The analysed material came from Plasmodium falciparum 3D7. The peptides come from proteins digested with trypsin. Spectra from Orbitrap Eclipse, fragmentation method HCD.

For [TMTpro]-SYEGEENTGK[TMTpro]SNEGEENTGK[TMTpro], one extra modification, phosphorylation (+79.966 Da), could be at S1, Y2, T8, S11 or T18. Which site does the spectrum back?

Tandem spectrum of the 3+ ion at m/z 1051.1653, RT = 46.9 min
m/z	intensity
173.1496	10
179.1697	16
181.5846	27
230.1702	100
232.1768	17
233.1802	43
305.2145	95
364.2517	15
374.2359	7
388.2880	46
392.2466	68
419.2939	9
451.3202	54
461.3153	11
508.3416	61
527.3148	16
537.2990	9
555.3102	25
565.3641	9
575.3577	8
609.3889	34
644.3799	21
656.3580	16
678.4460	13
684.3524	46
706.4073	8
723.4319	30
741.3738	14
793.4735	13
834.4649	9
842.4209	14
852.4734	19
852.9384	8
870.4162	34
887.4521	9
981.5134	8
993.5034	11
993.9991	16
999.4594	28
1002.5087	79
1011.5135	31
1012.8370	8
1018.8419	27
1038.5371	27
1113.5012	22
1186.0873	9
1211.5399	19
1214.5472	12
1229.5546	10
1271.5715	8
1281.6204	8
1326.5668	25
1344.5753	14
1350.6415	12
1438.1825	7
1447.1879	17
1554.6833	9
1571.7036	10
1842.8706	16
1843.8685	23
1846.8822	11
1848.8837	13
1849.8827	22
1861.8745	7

[TMTpro]-SYEGEENTGK[TMTpro]S[Phospho]NEGEENTGK[TMTpro], modified at S11. Agreement with b_8 at 1214.5472 and b_9 at 1271.5715 is found for S11 but not for T8. Localization to S11 is in line with y_3 at 609.3889, y_4 at 723.4319 and y_7 at 1038.5371; localization to T18 is not. The fragment evidence, b_3 at 684.3524, b_5 at 870.4162 and b_6 at 999.4594, agrees with S11 but not with Y2.

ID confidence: very strong, 99%
Labelled peaks:
mz,ion
305.2145,intact tag
392.2466,b_1
508.3416,y_2
451.3202,y_1
684.3524,b_3
609.3889,y_3
870.4162,b_5
723.4319,y_4
999.4594,b_6
1038.5371,y_7
555.3102,b_2
1113.5012,b_7
852.4734,y_5
527.3148,a_2
656.3580,a_3
364.2517,a_1
741.3738,b_4
842.4209,a_5
1350.6415,y_10-H3PO4
1214.5472,b_8
537.2990,b_2-H2O
834.4649,y_5-H2O
1281.6204,y_9
1271.5715,b_9
706.4073,y_4-NH3
981.5134,y_6